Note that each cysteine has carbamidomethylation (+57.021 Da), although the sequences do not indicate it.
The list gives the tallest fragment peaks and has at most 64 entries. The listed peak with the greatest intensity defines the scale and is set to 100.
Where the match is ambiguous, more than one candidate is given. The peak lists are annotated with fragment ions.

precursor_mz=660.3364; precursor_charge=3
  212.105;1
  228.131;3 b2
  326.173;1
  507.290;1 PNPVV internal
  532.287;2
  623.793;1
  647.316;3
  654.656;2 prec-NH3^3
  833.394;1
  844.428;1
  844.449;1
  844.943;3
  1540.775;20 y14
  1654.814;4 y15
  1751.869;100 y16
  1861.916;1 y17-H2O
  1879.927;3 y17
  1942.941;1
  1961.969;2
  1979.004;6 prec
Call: VQPNPVVEHVM(ox)EASSLAR, 60%

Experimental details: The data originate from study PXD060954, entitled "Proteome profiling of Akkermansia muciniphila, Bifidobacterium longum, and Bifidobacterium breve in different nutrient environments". Sample species: Akkermansia muciniphila ATCC BAA-835. Enzyme: trypsin. Analysis was carried out on timsTOF Pro.